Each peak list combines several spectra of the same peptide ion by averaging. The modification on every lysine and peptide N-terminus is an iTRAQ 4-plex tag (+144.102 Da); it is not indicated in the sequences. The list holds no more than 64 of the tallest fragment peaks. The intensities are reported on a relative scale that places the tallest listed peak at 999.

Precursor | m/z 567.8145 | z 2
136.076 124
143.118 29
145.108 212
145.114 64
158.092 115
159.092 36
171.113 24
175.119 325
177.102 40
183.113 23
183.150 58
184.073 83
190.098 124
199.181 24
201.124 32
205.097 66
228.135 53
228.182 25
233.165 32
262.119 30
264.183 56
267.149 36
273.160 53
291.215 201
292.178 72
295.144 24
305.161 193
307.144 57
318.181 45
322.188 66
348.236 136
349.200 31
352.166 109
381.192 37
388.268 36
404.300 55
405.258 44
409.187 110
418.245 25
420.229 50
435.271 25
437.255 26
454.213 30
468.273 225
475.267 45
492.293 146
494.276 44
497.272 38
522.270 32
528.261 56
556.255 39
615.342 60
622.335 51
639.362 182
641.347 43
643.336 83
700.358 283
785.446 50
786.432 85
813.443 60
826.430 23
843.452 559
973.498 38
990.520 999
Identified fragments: 175.119 is y1 | 322.188 is y2 | 435.271 is y3 | 492.293 is y4 | 639.362 is y5 | 786.432 is y6 | 843.452 is y7 | 292.178 is b1 | 349.200 is b2 | 643.336 is b4 | 700.358 is b5 | 813.443 is b6 | 158.092 is y1-NH3 | 305.161 is y2-NH3 | 418.245 is y3-NH3 | 475.267 is y4-NH3 | 622.335 is y5-NH3 | 826.430 is y7-NH3 | 264.183 is a1 | 468.273 is a3 | 615.342 is a4 | 785.446 is a6 | 143.118 is int. GI-CO | 171.113 is int. GI | 177.102 is int. GF-CO | 205.097 is int. GF | 267.149 is int. FF-CO | 295.144 is int. FF | 318.181 is int. FGI | 352.166 is int. GFF | 409.187 is int. GFFG | 145.108 is tag ion
Matches:
#1 FGFFGIFR | 99%
Modifications: only the fixed ones; Formula: C56[13C]3H79N12[15N]O10; Calculated monoisotopic mass: 1133.6144 Da

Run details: Taxon: Plasmodium falciparum. The fragments were produced by HCD.